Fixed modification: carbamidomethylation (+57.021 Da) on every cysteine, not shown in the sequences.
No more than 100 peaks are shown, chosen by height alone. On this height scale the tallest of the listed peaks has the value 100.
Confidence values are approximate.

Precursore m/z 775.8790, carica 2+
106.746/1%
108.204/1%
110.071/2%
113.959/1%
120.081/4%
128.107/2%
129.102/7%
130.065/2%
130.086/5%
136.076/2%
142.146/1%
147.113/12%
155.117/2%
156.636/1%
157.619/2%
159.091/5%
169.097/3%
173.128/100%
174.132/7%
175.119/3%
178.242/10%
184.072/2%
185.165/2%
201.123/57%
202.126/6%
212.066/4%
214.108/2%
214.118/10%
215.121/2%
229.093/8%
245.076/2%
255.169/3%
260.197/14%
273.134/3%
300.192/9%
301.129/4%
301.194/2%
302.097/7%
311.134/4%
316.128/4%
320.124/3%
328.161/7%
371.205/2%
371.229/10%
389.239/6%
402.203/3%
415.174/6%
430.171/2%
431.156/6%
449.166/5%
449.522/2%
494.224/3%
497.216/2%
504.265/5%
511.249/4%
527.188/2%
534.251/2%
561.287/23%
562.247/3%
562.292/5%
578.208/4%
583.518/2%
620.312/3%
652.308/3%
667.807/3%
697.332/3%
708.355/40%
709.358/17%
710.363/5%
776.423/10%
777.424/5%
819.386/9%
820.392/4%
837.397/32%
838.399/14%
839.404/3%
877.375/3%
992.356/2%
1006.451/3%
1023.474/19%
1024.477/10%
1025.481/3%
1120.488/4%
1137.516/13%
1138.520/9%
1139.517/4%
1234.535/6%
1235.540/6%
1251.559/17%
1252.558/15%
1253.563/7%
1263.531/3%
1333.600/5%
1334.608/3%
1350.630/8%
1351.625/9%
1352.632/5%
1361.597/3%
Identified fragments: 120.081 = immonium F, 129.102 = y1-H2O, 130.086 = y1-NH3, 147.113 = y1, 159.091 = immonium W, 173.128 = a2, 174.132 = a2 isotope, 201.123 = b2, 202.126 = b2 isotope, 214.118 = int VN, 215.121 = int VN isotope, 229.093 = int NN, 245.076 = int DE, 260.197 = y2, 273.134 = int NW-CO, 300.192 = b3, 301.129 = int NW, 301.194 = b3 isotope, 302.097 = int GDE, 316.128 = int WE, 320.124 = int FGD, 328.161 = int VNN, 371.229 = y3-H2O, 389.239 = y3, 415.174 = int NNW, 430.171 = int NWE, 449.166 = int EFGD, 504.265 = y4, 511.249 = b5-NH3, 561.287 = y5, 562.292 = y5 isotope, 697.332 = b6-NH3, 708.355 = y6, 709.358 = y6 isotope, 710.363 = y6 2nd isotope, 819.386 = y7-H2O, 820.392 = y7-H2O isotope, 837.397 = y7, 838.399 = y7 isotope, 839.404 = y7 2nd isotope, 1006.451 = y8-NH3, 1023.474 = y8, 1024.477 = y8 isotope, 1025.481 = y8 2nd isotope, 1120.488 = y9-NH3, 1137.516 = y9, 1138.520 = y9 isotope, 1139.517 = y9 2nd isotope, 1234.535 = y10-NH3, 1235.540 = y10-NH3 isotope, 1251.559 = y10, 1252.558 = y10 isotope, 1253.563 = y10 2nd isotope, 1333.600 = y11-NH3, 1334.608 = y11-NH3 isotope, 1350.630 = y11, 1351.625 = y11 isotope, 1352.632 = y11 2nd isotope
Possible sequences: {"SIVNNWEFGDELK": "99%"}
Modifications: none
Elemental formula: C70H103N17O23
Calculated monoisotopic mass: 1549.7413 Da
Explained intensity: 84%
Precursor neutral mass: 1549.743 Da

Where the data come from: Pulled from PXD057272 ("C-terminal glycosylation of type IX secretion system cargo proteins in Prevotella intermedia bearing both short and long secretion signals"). Origin (species): Prevotella intermedia ATCC 25611 = DSM 20706. Sample conditions: strain: ATCC 25611; medium: brain-heart infusion and tryptic soy broth with hemin, vitamin K and cysteine; time: 24 h growth. Peptides were generated by digestion with trypsin. Spectra from Orbitrap Fusion Lumos.